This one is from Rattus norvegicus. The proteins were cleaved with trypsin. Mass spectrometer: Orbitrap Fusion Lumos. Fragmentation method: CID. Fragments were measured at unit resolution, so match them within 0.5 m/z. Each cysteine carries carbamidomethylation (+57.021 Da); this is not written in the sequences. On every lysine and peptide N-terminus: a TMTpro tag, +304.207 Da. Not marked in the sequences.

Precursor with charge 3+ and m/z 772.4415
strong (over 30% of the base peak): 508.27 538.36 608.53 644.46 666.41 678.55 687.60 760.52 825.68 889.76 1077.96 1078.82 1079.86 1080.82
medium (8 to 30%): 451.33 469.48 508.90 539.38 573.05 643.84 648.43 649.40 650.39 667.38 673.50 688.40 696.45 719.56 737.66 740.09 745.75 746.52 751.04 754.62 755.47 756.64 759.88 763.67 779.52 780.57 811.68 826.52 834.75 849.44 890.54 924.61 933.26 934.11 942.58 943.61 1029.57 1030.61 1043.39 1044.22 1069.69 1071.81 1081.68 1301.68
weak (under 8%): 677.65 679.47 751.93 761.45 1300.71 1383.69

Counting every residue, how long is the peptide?
12 residues.

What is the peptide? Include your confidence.
1) KYDEAASYIQSK, 99%

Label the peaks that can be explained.
451.33 [y1+], 538.36 [y2+], 666.41 [y3+], 779.52 [y4+], 942.58 [y5+], 1029.57 [y6+], 1300.71 [y9+], 737.66 [b1+], 508.27 [b3++], 573.05 [b4++], 608.53 [b5++], 643.84 [b6++], 687.60 [b7++], 825.68 [b9++], 889.76 [b10++], 933.26 [b11++], 648.43 [y3-H2O+], 649.40 [y3-NH3+], 678.55 [b7-H2O++], 759.88 [b8-H2O++], 539.38 [y2+ iso1], 650.39 [y3-NH3+ iso1], 667.38 [y3+ iso1], 780.57 [y4+ iso1], 1030.61 [y6+ iso1]

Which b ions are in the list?
b1, b3, b4, b5, b6, b7, b9, b10 and b11.

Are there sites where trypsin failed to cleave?
Count: 1. Location: after K1.

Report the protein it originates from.
Guanine nucleotide-binding protein G(i) subunit alpha-2 (Gnai2, P04897), residues 296 to 307 (shared; other genes: 1).